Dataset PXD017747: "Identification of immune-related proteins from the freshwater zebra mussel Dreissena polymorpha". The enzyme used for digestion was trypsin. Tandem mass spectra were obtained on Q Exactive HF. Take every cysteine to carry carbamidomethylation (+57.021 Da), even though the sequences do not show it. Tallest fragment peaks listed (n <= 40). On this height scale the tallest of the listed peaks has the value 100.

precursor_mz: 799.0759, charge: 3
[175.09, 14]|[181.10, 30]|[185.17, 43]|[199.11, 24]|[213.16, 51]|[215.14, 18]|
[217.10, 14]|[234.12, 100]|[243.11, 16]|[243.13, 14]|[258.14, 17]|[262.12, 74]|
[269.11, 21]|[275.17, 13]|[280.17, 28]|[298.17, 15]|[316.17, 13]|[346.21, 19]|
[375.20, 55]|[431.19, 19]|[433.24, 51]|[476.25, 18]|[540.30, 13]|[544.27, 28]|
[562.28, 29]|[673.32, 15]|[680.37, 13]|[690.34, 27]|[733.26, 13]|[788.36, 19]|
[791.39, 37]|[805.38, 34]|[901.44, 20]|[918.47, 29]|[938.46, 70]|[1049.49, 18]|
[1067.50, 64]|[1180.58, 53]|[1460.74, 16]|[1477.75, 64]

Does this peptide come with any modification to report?
No.

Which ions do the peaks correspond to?
y2 (275.17), y3 (346.21), y4 (433.24), y5 (562.28), y6 (690.34), y7 (791.39), y8 (938.46), y9 (1067.50), y10 (1180.58), y13 (1477.75), b2 (262.12), b3 (375.20), b4 (476.25), b7 (805.38), b8 (918.47), y2-NH3 (258.14), y5-H2O (544.27), y9-H2O (1049.49), y13-NH3 (1460.74), b7-NH3 (788.36), b8-NH3 (901.44), a2 (234.12), internal PT-H2O (181.10), internal VI-CO (185.17), internal PT (199.11), internal VI (213.16), internal IT (215.14), internal NQ (243.11), internal IE (243.13), internal PTV-H2O (280.17), internal PTV (298.17), internal TSNQ (431.19), internal PTVIE (540.30)

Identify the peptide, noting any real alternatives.
* NFITSNQLPTVIEFTQESAQK, 99%

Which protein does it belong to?
Protein disulfide-isomerase (DPMN_032325, A0A9D4M3R1), residues 224 to 244.